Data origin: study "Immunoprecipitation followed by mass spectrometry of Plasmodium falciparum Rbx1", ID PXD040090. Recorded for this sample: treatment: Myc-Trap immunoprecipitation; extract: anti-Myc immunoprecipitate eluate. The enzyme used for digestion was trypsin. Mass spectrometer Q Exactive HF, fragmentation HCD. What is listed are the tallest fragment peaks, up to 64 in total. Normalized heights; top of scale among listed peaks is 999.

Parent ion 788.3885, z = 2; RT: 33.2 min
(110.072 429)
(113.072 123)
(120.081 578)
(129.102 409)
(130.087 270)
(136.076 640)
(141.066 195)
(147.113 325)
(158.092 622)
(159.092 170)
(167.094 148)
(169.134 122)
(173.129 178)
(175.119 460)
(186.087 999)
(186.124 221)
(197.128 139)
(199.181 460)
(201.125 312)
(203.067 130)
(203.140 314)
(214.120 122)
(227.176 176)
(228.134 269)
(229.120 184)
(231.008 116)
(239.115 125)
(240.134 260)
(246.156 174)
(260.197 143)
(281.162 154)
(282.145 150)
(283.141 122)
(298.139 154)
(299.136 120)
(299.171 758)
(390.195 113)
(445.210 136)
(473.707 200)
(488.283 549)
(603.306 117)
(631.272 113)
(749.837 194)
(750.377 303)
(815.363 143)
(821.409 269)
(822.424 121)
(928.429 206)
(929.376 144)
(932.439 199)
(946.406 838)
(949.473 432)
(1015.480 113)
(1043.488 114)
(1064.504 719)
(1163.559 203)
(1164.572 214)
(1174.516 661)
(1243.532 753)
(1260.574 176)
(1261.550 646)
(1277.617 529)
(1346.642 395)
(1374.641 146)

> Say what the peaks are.
ion	m/z
y1 +R	175.119
y2 +A	246.156
y4 +EI	488.283
y5 +D	603.306
y6 +F	750.377
y7 +A	821.409
y8 +Q	949.473
y9 +D	1064.504
y10 +V	1163.559
y11 +N	1277.617
b2 +NA	186.087
b3 +I	299.171
y8-NH3	932.439
y11-NH3	1260.574
b3-H2O	281.162
b3-NH3	282.145
a2	158.092
immonium F	120.081
y10 isotope	1164.572

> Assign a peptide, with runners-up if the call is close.
NAINVDQAFDEIAR (0.99)

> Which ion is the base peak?
The peak at m/z 186.087 is assigned to b2, which represents the first 2 residues (NA), charge 1+.

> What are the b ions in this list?
b2 and b3.

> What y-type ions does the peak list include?
y1, y2, y4, y5, y6, y7, y8, y9, y10 and y11.

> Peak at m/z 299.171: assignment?
The ion at m/z 299.171 is b3, corresponding to the first 3 residues (NAI), charge 1+.